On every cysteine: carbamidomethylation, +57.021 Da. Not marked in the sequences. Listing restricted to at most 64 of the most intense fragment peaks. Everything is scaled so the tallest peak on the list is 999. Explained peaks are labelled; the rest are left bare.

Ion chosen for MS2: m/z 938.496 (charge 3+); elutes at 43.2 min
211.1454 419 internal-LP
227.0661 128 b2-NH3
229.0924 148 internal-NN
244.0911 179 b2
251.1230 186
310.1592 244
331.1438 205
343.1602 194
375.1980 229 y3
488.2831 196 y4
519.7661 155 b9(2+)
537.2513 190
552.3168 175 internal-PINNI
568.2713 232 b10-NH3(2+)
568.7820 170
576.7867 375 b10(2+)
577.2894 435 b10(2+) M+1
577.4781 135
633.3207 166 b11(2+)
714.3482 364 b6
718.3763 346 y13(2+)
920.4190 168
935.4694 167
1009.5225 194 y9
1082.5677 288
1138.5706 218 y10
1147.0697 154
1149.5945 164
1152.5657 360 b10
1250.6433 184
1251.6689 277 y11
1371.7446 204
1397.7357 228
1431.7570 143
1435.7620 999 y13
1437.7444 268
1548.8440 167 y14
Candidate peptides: {"DQNDKLPINNILPSIESSSFILNNK": "fairly high"}
Modified residues: none | Elemental formula: C123H201N33O42 | Monoisotopic mass: 2812.4607 Da | Share of listed intensity explained: 64% | Order not shown by the fragments: D1-Q2, N3-L6, P7-N9, P13-S14, S17-I21, N23-K25

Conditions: Experimental condition: organism: Plasmodium falciparum; strain: NF54; extract: streptavidin pull-down of biotinylated proteins; method: nanoLC-MS/MS Orbitrap Exploris 480 DDA positive mode. The sample was digested using trypsin. Peptide fragmentation: HCD.